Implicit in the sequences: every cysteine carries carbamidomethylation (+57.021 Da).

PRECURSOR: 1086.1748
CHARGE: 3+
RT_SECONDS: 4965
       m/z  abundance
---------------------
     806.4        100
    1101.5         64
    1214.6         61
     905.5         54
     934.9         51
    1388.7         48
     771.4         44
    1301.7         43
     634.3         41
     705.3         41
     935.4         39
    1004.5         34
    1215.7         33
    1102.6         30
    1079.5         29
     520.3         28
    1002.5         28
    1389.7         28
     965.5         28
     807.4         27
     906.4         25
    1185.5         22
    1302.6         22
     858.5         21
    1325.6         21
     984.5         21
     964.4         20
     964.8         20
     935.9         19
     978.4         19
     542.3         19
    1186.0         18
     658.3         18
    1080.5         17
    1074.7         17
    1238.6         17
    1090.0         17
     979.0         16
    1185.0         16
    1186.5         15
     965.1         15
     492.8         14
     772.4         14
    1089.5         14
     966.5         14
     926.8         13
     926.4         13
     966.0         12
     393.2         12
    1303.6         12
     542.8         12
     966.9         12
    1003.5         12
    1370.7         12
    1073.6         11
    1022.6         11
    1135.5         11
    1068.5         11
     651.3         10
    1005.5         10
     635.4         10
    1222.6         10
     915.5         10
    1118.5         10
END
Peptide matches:
#1 RGSDELLSGSVLSSPNSNMSSM[Oxidation]VVTANGNDSK | 75%
#2 RGSDELLSGSVLSSPNSNM[Oxidation]SSMVVTANGNDSK | 25%
Positional isomers that this scan does not fully resolve.
Protein match: Polypyrimidine tract-binding protein 2 (PTBP2, Q9UKA9)
Taxon: Homo sapiens
Observed mass: 3255.503 Da
Fragment ions, assuming the first: 520.3 y5 | 634.3 y6 | 705.3 y7 | 806.4 y8 | 905.5 y9 | 1004.5 y10 | 1238.6 y12 | 1325.6 y13 | 934.9 y18++ | 978.4 y19++ | 658.3 b6 | 771.4 b7 | 858.5 b8 | 915.5 b9 | 1002.5 b10 | 1101.5 b11 | 1214.6 b12 | 1301.7 b13 | 651.3 b13++ | 1388.7 b14 | 984.5 b10-H2O | 1370.7 b14-H2O | 1073.6 a11 | 635.4 y6 M+1 | 772.4 b7 M+1 | 807.4 y8 M+1 | 906.4 y9 M+1 | 1003.5 b10 M+1 | 1005.5 y10 M+1 | 1102.6 b11 M+1 | 1215.7 b12 M+1 | 1302.6 b13 M+1 | 1389.7 b14 M+1

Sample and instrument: Organism: Homo sapiens. The protease here was trypsin. Which instrument and fragmentation? Orbitrap Fusion Lumos and HCD. MS2 resolution: low (0.5 m/z tolerance).